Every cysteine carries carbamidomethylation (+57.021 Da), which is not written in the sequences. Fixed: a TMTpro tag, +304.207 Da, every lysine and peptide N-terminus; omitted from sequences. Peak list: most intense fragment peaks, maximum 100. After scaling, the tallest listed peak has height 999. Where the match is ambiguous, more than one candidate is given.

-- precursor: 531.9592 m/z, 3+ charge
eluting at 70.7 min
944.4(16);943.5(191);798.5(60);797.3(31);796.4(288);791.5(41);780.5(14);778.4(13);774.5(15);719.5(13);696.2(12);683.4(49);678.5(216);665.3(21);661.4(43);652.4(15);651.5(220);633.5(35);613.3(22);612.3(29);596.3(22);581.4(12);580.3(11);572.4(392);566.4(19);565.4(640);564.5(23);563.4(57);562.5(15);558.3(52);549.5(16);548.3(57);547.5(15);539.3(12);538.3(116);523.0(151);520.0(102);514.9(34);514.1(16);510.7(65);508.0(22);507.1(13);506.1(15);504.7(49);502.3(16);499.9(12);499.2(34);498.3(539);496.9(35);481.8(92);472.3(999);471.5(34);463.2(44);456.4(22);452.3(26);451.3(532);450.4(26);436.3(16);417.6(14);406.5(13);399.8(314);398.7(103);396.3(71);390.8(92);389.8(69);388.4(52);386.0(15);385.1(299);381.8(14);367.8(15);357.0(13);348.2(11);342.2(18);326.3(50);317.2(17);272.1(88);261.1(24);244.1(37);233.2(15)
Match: MCSLM[+15.9949]LSK 99%
Modified residues: oxidation on M5
Calculated mass: 1592.8585 Da
Matched intensity: 54%
Bond coverage: 6 of 7
Taxon: Homo sapiens
Measured neutral mass: 1592.856 Da
Residues the ladder does not order: M1-C2
Ions assigned: 326.3 -> y3++ | 389.8 -> b4-H2O++ | 390.8 -> y4-H2O++ | 398.7 -> b4++ | 399.8 -> y4++ | 451.3 -> y1 | 452.3 -> y1 isotope | 456.4 -> y5++ | 463.2 -> b5-H2O++ | 472.3 -> b5++ | 520.0 -> b6-H2O++ | 538.3 -> y2 | 539.3 -> y2 isotope | 572.4 -> b7++ | 596.3 -> b2 | 633.5 -> y3-H2O | 651.5 -> y3 | 652.4 -> y3 isotope | 683.4 -> b3 | 796.4 -> b4 | 797.3 -> b4 isotope | 798.5 -> y4 | 943.5 -> b5 | 944.4 -> b5 isotope

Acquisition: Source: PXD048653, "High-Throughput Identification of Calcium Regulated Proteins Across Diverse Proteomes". Taxon: Homo sapiens. Conditions of this sample: strain: HEK293T; material: cell lysate, soluble fraction after heating; treatment: thermal gradient 42-62 °C (PISA); fraction: 3. Digestion was done with trypsin. How were the spectra acquired? On Orbitrap Eclipse, using CID. Fragment masses are of low resolution, good to about 0.5 m/z.